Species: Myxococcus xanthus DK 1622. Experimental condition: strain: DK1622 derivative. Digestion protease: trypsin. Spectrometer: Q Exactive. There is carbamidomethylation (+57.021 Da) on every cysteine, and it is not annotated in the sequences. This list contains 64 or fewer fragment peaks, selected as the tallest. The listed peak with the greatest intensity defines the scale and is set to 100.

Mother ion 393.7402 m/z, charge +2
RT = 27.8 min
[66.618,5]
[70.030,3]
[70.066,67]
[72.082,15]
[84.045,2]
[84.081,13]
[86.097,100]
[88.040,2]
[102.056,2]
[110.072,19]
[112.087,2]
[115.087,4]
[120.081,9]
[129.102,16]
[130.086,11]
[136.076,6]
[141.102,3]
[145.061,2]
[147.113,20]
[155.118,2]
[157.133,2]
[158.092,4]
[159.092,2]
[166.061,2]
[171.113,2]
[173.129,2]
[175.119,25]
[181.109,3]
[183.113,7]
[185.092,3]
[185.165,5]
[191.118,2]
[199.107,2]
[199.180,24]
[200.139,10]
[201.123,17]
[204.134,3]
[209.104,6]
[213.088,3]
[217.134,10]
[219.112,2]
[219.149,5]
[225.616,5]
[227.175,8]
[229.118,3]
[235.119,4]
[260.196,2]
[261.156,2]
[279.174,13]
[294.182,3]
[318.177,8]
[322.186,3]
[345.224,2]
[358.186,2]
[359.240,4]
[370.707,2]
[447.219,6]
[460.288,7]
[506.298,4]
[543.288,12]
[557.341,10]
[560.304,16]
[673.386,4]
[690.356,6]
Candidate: LLLEGGGK [very strong]
Formula: C35H63N9O11; Calculated monoisotopic mass: 785.4647 Da; Explained intensity: 42%; Cleavages seen: 7 of 7; Source protein: RibD domain protein (MXAN_4511, Q1D3U3); Residues the ladder does not order: none
What each peak is: 86.097: imm L/I | 199.180: a2 | 147.113: y1 | 560.304: y6 | 129.102: y1-H2O | 84.081: imm K-NH3 | 130.086: y1-NH3 | 318.177: y4 | 227.175: b2 | 447.219: y5 | 673.386: y7 | 204.134: y2 | 84.045: imm E-H2O | 261.156: y3 | 102.056: imm E